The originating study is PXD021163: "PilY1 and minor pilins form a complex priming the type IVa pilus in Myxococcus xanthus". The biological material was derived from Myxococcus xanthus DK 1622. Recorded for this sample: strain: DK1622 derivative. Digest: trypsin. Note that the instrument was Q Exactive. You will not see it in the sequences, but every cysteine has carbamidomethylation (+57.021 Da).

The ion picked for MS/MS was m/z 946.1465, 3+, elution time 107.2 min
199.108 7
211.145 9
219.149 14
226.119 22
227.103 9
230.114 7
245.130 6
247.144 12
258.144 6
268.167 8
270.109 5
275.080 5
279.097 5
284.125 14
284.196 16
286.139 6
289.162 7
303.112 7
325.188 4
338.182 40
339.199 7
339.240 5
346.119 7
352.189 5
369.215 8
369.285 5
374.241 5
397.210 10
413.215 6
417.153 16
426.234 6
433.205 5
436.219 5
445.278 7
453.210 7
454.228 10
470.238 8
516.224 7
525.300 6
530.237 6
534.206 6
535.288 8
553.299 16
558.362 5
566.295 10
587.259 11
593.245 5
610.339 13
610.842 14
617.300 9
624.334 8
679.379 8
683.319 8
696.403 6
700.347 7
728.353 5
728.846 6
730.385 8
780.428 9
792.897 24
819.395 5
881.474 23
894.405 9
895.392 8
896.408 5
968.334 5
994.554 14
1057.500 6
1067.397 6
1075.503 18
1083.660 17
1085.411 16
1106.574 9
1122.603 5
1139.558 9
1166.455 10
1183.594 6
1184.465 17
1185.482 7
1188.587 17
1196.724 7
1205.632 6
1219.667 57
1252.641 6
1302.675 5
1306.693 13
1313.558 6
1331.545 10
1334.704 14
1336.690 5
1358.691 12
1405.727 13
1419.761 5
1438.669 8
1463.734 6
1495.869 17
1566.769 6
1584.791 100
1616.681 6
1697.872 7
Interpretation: ADGPLVAVNCAAIPEGLLESELFGHEK [almost certain]
Elemental formula: C125H198N32O41S | Calculated monoisotopic mass: 2835.4113 Da | Bonds covered: 13 of 26 | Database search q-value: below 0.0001 | Stretches of unproven order: A1-L5, N9-A12, P14-E15, G16-L17, E19-E21, H25-K27
Matched peaks: 413.215 is y3; 470.238 is y4; 617.300 is y5; 730.385 is y6; 1075.503 is y9; 1188.587 is y10; 1358.691 is y12; 1584.791 is y14; 792.897 is y14(2+); 1697.872 is y15; 1057.500 is y19(2+); 454.228 is b5; 553.299 is b6; 624.334 is b7; 1139.558 is b12; 1252.641 is b13; 258.144 is y2-18; 453.210 is y4-17; 1566.769 is y14-18; 1183.594 is y22-17(2+); 436.219 is b5-18; 535.288 is b6-18; 426.234 is a5; 525.300 is a6; 268.167 is internal GPL; 270.109 is internal DGP; 284.125 is internal PEG; 284.196 is internal LVA; 303.112 is internal CAA; 346.119 is internal NCA; 397.210 is internal IPEG; 417.153 is internal NCAA